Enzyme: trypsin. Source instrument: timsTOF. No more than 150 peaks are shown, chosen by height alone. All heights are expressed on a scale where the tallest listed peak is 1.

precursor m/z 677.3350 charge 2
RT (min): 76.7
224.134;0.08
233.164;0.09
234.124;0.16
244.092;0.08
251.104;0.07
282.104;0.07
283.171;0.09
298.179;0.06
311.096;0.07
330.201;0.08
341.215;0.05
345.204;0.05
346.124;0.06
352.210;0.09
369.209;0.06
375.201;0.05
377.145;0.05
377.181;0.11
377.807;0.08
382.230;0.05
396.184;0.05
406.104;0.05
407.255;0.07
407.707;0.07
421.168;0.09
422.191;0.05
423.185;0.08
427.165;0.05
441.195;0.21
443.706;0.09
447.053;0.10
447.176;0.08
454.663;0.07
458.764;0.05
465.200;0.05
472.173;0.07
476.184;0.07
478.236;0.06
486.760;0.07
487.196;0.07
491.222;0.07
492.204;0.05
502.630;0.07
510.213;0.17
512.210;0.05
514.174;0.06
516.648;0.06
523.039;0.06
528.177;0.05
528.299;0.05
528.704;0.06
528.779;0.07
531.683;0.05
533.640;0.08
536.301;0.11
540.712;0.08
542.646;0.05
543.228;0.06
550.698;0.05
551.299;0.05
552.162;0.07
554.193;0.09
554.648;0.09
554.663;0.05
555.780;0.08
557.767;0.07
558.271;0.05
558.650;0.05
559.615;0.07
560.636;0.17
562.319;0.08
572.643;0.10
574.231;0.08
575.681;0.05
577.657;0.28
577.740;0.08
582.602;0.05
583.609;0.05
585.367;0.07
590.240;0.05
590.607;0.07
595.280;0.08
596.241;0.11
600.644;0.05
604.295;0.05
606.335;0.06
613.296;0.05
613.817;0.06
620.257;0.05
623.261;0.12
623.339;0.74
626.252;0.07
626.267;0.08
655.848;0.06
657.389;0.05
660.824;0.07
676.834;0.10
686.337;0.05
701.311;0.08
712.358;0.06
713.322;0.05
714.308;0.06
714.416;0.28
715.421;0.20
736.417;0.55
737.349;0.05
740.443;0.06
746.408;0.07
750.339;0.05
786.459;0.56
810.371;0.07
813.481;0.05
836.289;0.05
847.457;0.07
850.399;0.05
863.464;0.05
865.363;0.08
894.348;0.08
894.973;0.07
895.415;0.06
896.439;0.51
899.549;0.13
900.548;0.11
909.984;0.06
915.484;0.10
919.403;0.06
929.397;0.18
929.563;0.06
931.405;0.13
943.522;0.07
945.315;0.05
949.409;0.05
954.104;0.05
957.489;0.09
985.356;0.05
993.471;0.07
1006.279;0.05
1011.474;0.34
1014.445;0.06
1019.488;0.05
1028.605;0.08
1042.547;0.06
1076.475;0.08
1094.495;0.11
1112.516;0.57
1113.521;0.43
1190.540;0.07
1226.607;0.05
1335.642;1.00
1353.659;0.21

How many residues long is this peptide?
Its length is 11 residues.

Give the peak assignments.
y3 407.255 | y4 536.301 | y5 623.339 | y6 736.417 | y7 896.439 | y8 1011.474 | y9 1112.516 | y10^2+ 613.296 | b9 1094.495 | y8-H2O 993.471 | y10-H2O^2+ 604.295 | b2-H2O 224.134 | b4-NH3 441.195 | b6-H2O 713.322 | b6-NH3 714.308 | b8-H2O 929.397 | b9-H2O 1076.475 | b10-NH3 1190.540 | p 1353.659 | y9 M+1 1113.521

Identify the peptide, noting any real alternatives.
* QLTDC[+57.0215]ISEFLK | 0.99

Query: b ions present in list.
b9.